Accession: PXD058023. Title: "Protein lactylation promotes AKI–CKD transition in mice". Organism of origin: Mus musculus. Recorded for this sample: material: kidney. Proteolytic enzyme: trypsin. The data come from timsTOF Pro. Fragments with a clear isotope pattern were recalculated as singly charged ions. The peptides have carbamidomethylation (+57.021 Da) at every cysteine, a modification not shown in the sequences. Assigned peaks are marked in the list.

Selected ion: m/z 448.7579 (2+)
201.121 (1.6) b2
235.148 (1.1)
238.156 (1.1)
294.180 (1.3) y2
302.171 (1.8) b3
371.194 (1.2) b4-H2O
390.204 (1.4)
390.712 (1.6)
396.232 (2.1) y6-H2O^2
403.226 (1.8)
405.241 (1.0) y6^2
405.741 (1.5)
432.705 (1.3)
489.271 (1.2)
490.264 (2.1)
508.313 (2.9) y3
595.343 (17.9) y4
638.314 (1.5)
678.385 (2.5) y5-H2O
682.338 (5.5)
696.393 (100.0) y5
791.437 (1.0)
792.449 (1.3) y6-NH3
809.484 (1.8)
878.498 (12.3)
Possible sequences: {"SLTSK[hydroxyisobutyryl]FK": "90%"}
Modified residues: hydroxyisobutyrylation on K5 | Molecular formula: C41H69N9O13 | Theoretical neutral mass: 895.5015 Da | Share of listed intensity explained: 79% | Cleavages seen: 5 of 6 | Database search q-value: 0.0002